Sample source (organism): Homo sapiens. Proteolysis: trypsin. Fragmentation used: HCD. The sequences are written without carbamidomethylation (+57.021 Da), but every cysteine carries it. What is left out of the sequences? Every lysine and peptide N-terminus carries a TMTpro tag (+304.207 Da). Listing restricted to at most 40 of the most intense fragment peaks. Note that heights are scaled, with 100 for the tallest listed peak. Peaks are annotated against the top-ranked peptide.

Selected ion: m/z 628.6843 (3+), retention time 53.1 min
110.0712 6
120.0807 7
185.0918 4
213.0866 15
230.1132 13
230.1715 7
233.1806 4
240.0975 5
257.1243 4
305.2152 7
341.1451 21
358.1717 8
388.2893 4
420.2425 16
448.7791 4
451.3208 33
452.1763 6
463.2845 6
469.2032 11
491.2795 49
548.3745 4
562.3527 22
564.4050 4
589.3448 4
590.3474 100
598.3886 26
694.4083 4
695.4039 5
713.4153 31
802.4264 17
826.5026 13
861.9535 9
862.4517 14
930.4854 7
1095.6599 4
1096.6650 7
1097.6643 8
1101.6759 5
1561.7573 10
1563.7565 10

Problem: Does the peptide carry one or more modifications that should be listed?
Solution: No.

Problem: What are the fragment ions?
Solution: {"imm F": 120.08, "PD-CO internal": 185.09, "PD internal": 213.09, "QQ internal": 257.12, "cleaved tag": 305.22, "PDQ internal": 341.15, "b1": 420.24, "y1": 451.32, "a2": 463.28, "PDQQ internal": 469.20, "b2": 491.28, "a3": 562.35, "b3": 590.35, "y2": 598.39, "y3-H2O": 695.40, "y3": 713.42, "b5": 802.43, "y4": 826.50, "b6": 930.49}

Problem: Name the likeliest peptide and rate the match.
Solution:
1. DAVPDQQLDFK (confidence 99%)